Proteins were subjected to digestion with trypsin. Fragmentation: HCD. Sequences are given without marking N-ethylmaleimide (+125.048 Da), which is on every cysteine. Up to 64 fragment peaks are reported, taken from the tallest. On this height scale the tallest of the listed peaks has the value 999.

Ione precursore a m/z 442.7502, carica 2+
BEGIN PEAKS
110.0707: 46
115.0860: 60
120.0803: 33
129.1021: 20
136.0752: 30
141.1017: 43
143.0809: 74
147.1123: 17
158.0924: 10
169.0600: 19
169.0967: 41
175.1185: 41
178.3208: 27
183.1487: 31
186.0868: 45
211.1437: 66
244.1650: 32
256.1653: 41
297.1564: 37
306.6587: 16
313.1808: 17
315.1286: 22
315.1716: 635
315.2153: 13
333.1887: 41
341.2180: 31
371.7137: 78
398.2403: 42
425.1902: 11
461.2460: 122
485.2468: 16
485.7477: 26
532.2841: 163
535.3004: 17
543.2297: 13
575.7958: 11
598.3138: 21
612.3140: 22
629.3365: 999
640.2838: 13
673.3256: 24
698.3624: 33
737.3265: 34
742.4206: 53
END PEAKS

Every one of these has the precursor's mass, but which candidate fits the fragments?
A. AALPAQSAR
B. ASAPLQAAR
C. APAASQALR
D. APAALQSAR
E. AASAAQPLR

A fits best. Count of matched b and y ions: 10 for A, 1 for B, 2 for C, 4 for D and 4 for E.

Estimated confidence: 99%
Annotated peaks: 629.34 is y6 | 315.17 is y6^2 | 532.28 is y5 | 461.25 is y4 | 371.71 is y7^2 | 143.08 is b2 | 211.14 is int. LP | 115.09 is a2 | 742.42 is y7 | 141.10 is int. PA-28 | 169.10 is int. PA | 256.17 is b3 | 333.19 is y3 | 175.12 is y1 | 297.16 is int. PAQ | 183.15 is int. LP-28 | 612.31 is y6-17 | 306.66 is y6-17^2 | 158.09 is y1-17